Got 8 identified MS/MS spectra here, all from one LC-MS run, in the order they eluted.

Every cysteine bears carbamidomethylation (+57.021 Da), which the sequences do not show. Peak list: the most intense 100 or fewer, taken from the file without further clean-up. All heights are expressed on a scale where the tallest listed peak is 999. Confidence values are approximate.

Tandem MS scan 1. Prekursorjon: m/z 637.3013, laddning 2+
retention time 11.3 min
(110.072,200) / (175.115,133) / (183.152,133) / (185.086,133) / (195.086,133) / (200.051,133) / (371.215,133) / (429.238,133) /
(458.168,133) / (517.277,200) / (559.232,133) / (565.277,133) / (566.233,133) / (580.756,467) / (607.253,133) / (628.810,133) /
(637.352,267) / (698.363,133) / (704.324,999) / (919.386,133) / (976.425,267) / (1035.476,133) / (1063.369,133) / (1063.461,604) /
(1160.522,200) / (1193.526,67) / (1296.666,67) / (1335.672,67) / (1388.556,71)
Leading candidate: IPSGSQPCNTGR 0.90
Precursor mass error: -0.0 ppm | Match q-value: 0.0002 | Stretches of unproven order: G4-Q6, C8-R12
Interpreted peaks:
- 183.152: a2
- 580.756: y11++
- 607.253: y5
- 704.324: y6
- 976.425: y9
- 1063.461: y10
- 1160.522: y11

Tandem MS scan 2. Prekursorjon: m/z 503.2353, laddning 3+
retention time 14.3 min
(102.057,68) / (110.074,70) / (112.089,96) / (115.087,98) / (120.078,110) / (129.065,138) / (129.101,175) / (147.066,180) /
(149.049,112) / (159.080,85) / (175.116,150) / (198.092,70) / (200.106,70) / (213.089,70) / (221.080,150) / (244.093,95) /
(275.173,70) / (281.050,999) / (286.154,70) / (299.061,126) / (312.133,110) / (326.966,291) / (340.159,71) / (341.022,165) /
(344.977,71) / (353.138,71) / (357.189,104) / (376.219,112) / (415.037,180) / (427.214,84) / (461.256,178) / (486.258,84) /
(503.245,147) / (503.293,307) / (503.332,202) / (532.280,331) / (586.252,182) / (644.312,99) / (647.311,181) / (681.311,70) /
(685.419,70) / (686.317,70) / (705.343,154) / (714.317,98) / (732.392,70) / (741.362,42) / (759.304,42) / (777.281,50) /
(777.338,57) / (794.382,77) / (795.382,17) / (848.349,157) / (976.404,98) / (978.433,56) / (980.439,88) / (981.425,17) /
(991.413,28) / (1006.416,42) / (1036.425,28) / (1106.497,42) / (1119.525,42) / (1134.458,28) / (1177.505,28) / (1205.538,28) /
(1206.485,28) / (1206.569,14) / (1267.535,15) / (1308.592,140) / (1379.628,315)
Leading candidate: GAAGDRGEFDASQAR 0.99
Precursor mass error: +1.9 ppm | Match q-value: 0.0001 | Stretches of unproven order: G1-A2, G4-R6, G7-E8, Q13-A14
Interpreted peaks:
- 120.078: Imm-F
- 129.065: b2
- 175.116: y1
- 200.106: b3
- 244.093: internal-AGD
- 357.189: y3-NH3
- 461.256: y4
- 532.280: y5
- 647.311: y6
- 681.311: y13-H2O++
- 686.317: a8
- 714.317: b8
- 777.338: y7-NH3
- 794.382: y7
- 795.382: y7 M+1
- 976.404: b10
- 980.439: y9
- 1119.525: y10-NH3
- 1134.458: b12
- 1308.592: y12
- 1379.628: y13

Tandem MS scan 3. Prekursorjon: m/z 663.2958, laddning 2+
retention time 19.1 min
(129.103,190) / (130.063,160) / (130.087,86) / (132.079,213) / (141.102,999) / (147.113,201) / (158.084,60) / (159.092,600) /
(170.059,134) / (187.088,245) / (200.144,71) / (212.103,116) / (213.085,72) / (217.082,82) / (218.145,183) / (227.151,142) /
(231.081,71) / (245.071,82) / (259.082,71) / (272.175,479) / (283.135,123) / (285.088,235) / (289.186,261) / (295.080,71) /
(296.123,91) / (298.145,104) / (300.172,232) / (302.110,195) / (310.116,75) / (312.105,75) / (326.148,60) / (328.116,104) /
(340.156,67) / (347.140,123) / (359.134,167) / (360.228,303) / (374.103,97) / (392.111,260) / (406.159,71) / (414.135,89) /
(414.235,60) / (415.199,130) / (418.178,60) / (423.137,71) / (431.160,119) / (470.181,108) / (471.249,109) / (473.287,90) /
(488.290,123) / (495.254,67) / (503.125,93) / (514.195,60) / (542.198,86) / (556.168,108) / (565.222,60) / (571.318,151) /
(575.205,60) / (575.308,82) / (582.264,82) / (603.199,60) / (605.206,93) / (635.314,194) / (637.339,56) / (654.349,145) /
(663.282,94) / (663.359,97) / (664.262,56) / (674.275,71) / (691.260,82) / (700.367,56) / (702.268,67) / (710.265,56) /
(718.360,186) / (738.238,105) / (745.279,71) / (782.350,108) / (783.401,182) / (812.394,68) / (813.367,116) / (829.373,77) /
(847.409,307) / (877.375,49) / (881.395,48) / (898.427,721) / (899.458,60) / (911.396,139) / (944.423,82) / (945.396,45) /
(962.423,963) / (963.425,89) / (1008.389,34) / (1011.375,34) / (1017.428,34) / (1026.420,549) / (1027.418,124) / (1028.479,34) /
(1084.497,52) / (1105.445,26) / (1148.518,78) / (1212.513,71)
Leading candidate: LWDEM(+15.99)M(+15.99)QAAAK 0.99
Precursor mass error: -1.6 ppm | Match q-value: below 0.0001 | Stretches of unproven order: none
Interpreted peaks:
- 129.103: y1-H2O
- 130.087: y1-NH3
- 147.113: y1
- 159.092: Imm-W
- 272.175: a2
- 289.186: y3
- 300.172: b2
- 347.140: internal-M(+15.99)QA
- 360.228: y4
- 374.103: internal-DEM(+15.99)-H2O
- 392.111: internal-DEM(+15.99)
- 415.199: b3
- 418.178: internal-M(+15.99)QAA
- 423.137: internal-M(+15.99)M(+15.99)Q
- 471.249: y5-NH3
- 488.290: y5
- 571.318: y6-CH4SO
- 635.314: y6
- 782.350: y7
- 911.396: y8
- 962.423: y9-CH4SO
- 963.425: y9-CH4SO M+1
- 1026.420: y9
- 1027.418: y9 M+1
- 1212.513: y10

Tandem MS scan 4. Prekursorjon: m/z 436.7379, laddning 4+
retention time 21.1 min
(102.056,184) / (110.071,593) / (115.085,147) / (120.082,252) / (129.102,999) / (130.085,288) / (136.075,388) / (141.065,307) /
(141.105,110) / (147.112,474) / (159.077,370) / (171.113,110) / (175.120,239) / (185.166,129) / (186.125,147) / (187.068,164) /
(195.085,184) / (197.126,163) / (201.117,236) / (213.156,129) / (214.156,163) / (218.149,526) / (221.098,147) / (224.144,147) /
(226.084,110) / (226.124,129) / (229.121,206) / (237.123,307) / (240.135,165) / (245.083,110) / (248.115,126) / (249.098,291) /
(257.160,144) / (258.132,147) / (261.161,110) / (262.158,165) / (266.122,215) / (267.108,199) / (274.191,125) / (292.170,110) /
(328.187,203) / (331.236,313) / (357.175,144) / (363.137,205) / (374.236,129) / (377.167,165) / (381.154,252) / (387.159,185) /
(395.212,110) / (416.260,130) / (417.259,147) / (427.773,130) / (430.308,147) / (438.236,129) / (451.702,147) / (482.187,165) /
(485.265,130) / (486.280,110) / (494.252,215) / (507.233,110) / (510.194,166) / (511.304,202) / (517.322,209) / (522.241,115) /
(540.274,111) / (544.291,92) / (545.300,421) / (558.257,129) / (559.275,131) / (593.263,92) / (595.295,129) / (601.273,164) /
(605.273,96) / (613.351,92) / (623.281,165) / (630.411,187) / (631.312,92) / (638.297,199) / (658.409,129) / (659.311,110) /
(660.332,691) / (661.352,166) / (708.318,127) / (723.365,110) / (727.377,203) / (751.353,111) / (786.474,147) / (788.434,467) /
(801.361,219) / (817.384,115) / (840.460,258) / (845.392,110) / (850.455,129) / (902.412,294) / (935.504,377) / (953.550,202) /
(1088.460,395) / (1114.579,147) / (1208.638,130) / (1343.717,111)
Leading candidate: LGETYKEHQDIVIAK 0.99
Precursor mass error: +1.3 ppm | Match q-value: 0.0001 | Stretches of unproven order: E3-T4, Y5-H8
Interpreted peaks:
- 102.056: Imm-E
- 110.071: Imm-H
- 129.102: y1-H2O
- 130.085: y1-NH3
- 136.075: Imm-Y
- 147.112: y1
- 171.113: b2
- 218.149: y2
- 331.236: y3
- 430.308: y4
- 544.291: y14+++
- 601.273: b10++
- 658.409: y6
- 786.474: y7
- 1343.717: y11

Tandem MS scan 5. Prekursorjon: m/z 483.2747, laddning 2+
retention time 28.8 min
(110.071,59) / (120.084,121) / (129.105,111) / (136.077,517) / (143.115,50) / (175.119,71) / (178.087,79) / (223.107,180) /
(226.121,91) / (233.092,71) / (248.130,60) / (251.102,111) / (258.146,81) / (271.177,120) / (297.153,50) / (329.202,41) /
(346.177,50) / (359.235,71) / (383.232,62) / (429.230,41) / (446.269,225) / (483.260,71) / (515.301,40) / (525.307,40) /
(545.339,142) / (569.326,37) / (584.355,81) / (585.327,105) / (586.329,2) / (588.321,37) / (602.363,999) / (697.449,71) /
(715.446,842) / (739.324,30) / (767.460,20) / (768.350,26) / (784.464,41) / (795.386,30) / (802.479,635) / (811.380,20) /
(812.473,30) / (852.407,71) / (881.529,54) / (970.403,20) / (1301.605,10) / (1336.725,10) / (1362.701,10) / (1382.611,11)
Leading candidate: YSLGVSAIR 0.99
Precursor mass error: +0.7 ppm | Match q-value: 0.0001 | Stretches of unproven order: A7-I8
Interpreted peaks:
- 136.077: Imm-Y
- 175.119: y1
- 223.107: a2
- 233.092: b2-H2O
- 251.102: b2
- 258.146: internal-SLG
- 271.177: y2-NH3
- 346.177: b3-H2O
- 359.235: y3
- 446.269: y4
- 545.339: y5
- 584.355: y6-H2O
- 585.327: y6-NH3
- 586.329: y6-NH3 M+1
- 602.363: y6
- 715.446: y7
- 784.464: y8-H2O
- 802.479: y8

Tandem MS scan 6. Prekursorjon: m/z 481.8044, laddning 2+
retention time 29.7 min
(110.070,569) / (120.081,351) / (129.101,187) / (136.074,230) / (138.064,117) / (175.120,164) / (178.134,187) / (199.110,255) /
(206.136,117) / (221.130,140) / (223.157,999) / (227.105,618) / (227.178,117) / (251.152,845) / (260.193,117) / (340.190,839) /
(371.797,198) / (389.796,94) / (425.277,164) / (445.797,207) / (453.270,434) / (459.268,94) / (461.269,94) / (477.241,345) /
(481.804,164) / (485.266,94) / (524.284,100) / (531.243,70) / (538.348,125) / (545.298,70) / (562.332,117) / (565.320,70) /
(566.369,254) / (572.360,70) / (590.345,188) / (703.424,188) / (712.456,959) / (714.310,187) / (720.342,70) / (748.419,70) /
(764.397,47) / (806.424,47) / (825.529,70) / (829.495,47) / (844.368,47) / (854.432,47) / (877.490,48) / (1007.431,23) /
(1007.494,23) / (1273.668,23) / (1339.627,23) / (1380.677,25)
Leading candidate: HLPEILIK 0.90
Precursor mass error: -1.9 ppm | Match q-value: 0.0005 | Stretches of unproven order: P3-E4, I7-K8
Interpreted peaks:
- 110.070: Imm-H
- 129.101: y1-H2O
- 223.157: a2
- 251.152: b2
- 260.193: y2
- 453.270: internal-LPEI
- 477.241: b4
- 481.804: parent++
- 703.424: b6
- 712.456: y6
- 825.529: y7

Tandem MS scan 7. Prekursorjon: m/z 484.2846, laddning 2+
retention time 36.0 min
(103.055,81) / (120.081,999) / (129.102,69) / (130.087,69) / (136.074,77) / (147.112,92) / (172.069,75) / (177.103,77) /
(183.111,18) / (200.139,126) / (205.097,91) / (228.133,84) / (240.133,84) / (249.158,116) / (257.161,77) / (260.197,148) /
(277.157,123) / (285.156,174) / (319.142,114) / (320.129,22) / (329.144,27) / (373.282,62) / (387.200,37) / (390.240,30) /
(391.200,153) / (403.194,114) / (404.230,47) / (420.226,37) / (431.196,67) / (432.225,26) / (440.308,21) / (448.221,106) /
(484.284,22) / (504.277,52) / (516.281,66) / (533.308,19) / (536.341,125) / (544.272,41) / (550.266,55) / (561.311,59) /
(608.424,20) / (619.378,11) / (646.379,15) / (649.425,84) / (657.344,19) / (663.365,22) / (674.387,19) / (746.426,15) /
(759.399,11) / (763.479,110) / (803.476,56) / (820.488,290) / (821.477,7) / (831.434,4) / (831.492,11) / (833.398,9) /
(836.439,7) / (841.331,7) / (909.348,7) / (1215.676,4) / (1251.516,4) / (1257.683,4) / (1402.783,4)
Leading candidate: FGNIYILK 0.99
Precursor mass error: +0.8 ppm | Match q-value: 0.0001 | Stretches of unproven order: none
Interpreted peaks:
- 120.081: Imm-F
- 129.102: y1-H2O
- 130.087: y1-NH3
- 136.074: Imm-Y
- 147.112: y1
- 177.103: a2
- 200.139: internal-NI-CO
- 205.097: b2
- 228.133: internal-NI
- 249.158: internal-IY-CO
- 260.197: y2
- 277.157: internal-IY
- 285.156: internal-GNI
- 319.142: b3
- 373.282: y3
- 390.240: internal-IYI
- 391.200: internal-NIY
- 404.230: a4
- 432.225: b4
- 448.221: internal-GNIY
- 484.284: parent++
- 536.341: y4
- 649.425: y5
- 763.479: y6
- 803.476: y7-NH3
- 820.488: y7

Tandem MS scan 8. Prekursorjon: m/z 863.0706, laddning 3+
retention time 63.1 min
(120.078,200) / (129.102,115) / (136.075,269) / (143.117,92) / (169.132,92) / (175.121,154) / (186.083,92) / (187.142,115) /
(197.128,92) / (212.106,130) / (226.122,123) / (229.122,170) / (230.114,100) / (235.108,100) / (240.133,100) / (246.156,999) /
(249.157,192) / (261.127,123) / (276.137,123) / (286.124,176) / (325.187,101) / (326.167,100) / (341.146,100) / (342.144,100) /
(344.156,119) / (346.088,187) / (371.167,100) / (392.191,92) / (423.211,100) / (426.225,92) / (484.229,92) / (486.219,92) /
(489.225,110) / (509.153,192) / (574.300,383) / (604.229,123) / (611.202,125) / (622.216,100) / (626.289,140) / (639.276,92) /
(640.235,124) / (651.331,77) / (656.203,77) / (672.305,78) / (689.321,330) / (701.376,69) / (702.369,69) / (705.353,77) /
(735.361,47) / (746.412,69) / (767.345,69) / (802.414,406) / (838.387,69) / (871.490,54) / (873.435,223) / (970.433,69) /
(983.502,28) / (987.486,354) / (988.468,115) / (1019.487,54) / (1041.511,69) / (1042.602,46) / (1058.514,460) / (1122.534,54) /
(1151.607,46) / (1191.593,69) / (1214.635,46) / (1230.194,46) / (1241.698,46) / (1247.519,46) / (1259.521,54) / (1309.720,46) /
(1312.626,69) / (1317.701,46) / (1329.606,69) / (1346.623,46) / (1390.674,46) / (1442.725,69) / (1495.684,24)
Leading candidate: IYDDDFFQTLDGVANALDNVDAR 0.99
Precursor mass error: +1.0 ppm | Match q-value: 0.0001 | Stretches of unproven order: I1-D5, F6-T9, L10-D11, G12-V13, N19-D21
Interpreted peaks:
- 120.078: Imm-F
- 136.075: Imm-Y
- 175.121: y1
- 230.114: internal-QT
- 246.156: y2
- 249.157: a2
- 276.137: internal-FQ
- 344.156: y3-NH3
- 346.088: internal-DDD
- 509.153: internal-YDDD
- 574.300: y5
- 604.229: b5-H2O
- 672.305: y6-NH3
- 689.321: y6
- 802.414: y7
- 873.435: y8
- 983.502: y18++
- 987.486: y9
- 1041.511: y10-NH3
- 1058.514: y10
- 1214.635: y12
- 1312.626: y13-NH3
- 1442.725: y14

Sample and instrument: Organism: Oryctolagus cuniculus cuniculus. Pooled sperm membrane protein extracts resolved by 1D SDS-PAGE, 5 gel slices in-gel trypsin digested; nanoLC C18 30-min gradient on TripleTOF 5600, data-dependent acquisition for SWATH spectral library. Conditions of this sample: strain: paternal line R; material: spermatozoa. Digestion protease: trypsin. Instrument used: TripleTOF 5600.